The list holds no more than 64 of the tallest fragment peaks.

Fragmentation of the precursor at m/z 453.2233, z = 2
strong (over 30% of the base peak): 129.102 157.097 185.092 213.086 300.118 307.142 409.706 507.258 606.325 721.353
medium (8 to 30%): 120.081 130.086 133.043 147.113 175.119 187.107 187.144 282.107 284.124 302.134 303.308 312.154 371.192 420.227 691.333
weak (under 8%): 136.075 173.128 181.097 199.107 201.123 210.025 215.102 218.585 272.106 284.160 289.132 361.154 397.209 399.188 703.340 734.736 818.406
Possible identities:
- SPDVSLC(cam)K (prob. 0.99)
Elemental formula: C37H64N10O14S
Calculated mass: 904.4324 Da
Precursor error: -0.4 ppm
Bonds covered: 7 of 7
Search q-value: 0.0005
Measured neutral mass: 904.432 Da
Annotation: 129.102 [y1-H2O], 130.086 [y1-NH3], 133.043 [imm C(cam)], 147.113 [y1], 157.097 [a2], 173.128 [SL-CO internal], 185.092 [b2], 187.107 [VS internal], 201.123 [SL internal], 213.086 [PD internal], 215.102 [DV internal], 282.107 [b3-H2O], 284.124 [DVS-H2O internal], 289.132 [y2-H2O], 300.118 [b3], 302.134 [DVS internal], 307.142 [y2], 312.154 [PDV internal], 361.154 [SLC(cam) internal], 371.192 [a4], 399.188 [b4], 409.706 [y7²⁺], 420.227 [y3], 507.258 [y4], 606.325 [y5], 703.340 [y6-H2O], 721.353 [y6], 818.406 [y7]

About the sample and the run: Material from Stylophora pistillata was analysed. Conditions of this sample: material: skeleton (cleaned skeletal powder); treatment: BS3 cross-linking; extract: EDTA-soluble skeletal organic matrix. Peptides were produced with trypsin as the protease. What were the spectra measured on? Q Exactive HF.